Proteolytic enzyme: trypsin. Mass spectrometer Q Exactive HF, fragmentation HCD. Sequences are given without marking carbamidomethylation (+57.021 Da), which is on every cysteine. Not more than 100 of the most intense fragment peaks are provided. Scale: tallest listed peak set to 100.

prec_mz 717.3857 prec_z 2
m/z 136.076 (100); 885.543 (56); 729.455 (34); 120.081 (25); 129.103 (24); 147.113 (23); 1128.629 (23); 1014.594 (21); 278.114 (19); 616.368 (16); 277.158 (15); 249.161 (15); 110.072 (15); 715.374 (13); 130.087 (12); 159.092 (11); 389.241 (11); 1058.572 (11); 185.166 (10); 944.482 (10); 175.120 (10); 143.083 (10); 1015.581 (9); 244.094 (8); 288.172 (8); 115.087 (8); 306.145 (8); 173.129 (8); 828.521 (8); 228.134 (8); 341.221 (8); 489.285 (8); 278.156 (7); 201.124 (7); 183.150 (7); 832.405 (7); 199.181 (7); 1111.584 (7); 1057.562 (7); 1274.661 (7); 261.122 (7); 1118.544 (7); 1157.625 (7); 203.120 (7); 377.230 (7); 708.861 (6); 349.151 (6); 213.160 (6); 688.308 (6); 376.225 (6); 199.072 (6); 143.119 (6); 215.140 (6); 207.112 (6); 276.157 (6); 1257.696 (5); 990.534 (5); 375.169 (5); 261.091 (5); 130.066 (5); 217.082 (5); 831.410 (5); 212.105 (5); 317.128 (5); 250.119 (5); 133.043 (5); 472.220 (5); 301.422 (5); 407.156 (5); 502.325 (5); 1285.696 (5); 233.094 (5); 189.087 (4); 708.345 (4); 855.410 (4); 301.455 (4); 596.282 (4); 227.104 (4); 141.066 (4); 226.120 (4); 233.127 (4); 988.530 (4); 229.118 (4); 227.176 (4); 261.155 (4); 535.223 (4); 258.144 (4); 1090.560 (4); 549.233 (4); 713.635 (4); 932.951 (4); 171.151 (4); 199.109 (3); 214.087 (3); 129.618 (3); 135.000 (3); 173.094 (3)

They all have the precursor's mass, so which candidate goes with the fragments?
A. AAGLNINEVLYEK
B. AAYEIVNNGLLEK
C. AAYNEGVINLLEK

Select C (AAYNEGVINLLEK). Totals of matched b and y ions: 3 for A, 7 for B and 13 for C.

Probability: 99%
Matched peaks: 115.087 = a2, 129.103 = y1-H2O, 130.087 = y1-NH3, 136.076 = immonium Y, 143.083 = b2, 147.113 = y1, 185.166 = internal VI-CO, 199.181 = internal LL-CO, 213.160 = internal VI, 227.176 = internal LL, 228.134 = internal IN, 244.094 = internal NE, 250.119 = internal YN-CO, 258.144 = y2-H2O, 276.157 = y2, 278.114 = internal YN, 306.145 = b3, 341.221 = internal INL, 349.151 = internal AYN, 389.241 = y3, 407.156 = internal YNE, 502.325 = y4, 549.233 = b5, 616.368 = y5, 729.455 = y6, 828.521 = y7, 885.543 = y8, 1014.594 = y9, 1128.629 = y10, 1274.661 = y11-NH3